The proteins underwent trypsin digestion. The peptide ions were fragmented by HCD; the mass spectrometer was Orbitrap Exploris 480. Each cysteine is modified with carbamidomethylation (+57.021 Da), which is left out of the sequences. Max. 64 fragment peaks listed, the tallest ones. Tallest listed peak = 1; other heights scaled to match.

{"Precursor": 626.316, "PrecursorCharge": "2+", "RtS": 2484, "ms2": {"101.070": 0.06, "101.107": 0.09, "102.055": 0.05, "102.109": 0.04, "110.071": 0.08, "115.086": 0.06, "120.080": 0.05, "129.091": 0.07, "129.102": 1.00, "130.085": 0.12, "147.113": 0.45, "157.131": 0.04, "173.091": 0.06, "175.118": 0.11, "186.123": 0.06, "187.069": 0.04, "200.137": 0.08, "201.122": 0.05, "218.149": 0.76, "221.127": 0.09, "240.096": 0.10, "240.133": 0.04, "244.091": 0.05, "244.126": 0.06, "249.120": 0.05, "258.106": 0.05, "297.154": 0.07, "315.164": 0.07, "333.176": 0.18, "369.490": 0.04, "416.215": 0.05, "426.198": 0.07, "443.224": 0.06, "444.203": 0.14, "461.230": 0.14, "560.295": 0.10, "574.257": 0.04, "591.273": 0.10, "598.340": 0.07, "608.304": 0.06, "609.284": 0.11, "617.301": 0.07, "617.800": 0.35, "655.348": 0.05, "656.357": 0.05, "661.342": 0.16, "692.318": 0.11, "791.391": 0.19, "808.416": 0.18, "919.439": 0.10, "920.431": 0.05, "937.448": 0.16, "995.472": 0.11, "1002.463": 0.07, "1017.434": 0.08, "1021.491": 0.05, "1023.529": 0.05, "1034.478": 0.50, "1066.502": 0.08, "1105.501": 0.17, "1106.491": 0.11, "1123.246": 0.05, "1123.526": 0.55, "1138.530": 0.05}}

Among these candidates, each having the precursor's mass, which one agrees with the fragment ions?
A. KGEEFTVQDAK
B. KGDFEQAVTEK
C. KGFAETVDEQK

A fits best. The number of matched b and y ions is 19 for A, 5 for B and 6 for C.

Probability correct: 99%
Matched peaks: imm. Q at 101.070 | a1 at 101.107 | imm. E at 102.055 | imm. F at 120.080 | y1-H2O at 129.102 | y1-NH3 at 130.085 | y1 at 147.113 | b2 at 186.123 | GE internal at 187.069 | y2-H2O at 200.137 | y2-NH3 at 201.122 | y2 at 218.149 | FT-CO internal at 221.127 | QD internal at 244.091 | FT internal at 249.120 | b3-H2O at 297.154 | b3 at 315.164 | y3 at 333.176 | b4-H2O at 426.198 | y4-H2O at 443.224 | b4 at 444.203 | y4 at 461.230 | y5 at 560.295 | b5-NH3 at 574.257 | b5 at 591.273 | parent-H2O++ at 617.301 | parent-NH3++ at 617.800 | y6 at 661.342 | b6 at 692.318 | b7 at 791.391 | y7 at 808.416 | b8 at 919.439 | y8-NH3 at 920.431 | y8 at 937.448 | b9-NH3 at 1017.434 | b9 at 1034.478 | y9 at 1066.502 | b10 at 1105.501 | y10-NH3 at 1106.491 | y10 at 1123.526